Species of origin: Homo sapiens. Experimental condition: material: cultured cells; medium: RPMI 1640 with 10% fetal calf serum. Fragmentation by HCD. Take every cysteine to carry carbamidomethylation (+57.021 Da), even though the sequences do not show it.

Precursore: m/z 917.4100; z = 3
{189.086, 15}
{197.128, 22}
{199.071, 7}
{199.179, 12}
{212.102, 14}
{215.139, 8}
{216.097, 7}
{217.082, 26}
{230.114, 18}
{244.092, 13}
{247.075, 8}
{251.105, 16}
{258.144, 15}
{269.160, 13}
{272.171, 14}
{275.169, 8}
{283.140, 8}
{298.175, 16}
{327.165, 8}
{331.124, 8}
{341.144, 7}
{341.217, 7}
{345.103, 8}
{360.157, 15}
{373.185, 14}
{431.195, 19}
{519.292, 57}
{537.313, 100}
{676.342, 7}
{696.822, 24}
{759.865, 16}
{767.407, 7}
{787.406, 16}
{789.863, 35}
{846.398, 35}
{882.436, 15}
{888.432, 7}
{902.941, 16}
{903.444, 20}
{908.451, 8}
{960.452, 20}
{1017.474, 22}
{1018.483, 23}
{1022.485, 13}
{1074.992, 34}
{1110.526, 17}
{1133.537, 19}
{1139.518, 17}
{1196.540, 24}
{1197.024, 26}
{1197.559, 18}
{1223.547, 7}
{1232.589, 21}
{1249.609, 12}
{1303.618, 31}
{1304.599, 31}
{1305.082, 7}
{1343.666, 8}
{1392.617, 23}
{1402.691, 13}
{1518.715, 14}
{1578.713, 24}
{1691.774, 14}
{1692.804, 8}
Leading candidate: AASENEDNDILWCVNHDTFPFQK
Probability: 99%
Modifications: only the fixed ones
Protein match: Nuclear pore complex protein Nup155 (NUP155, O75694)
Position in protein: 421-443
Taxon: Homo sapiens
Measured neutral mass: 2749.208 Da
Order not shown by the fragments: N15-H16, T18-F19, P20-F21, Q22-K23
Ions assigned: [(189.086, "int(SE-CO)"), (199.071, "int(SE-H2O)"), (212.102, "b(3)-H2O"), (216.097, "int(EN-CO)"), (217.082, "int(SE)"), (230.114, "b(3)"), (244.092, "int(EN)"), (258.144, "y(2)-NH3"), (275.169, "y(2)"), (331.124, "int(SEN)"), (341.144, "b(4)-H2O"), (345.103, "int(DND)"), (373.185, "int(PFQ)"), (519.292, "y(4)"), (696.822, "y(11) 2+"), (767.407, "y(6)"), (789.863, "y(12) 2+"), (846.398, "y(13) 2+"), (882.436, "y(7)"), (902.941, "y(14) 2+"), (903.444, "y(14) 2+ isotope"), (960.452, "y(15) 2+"), (1017.474, "y(16) 2+"), (1074.992, "y(17) 2+"), (1133.537, "y(9)"), (1139.518, "y(18) 2+"), (1196.540, "y(19) 2+"), (1232.589, "y(10)"), (1304.599, "y(21) 2+"), (1392.617, "y(11)"), (1578.713, "y(12)"), (1691.774, "y(13)")]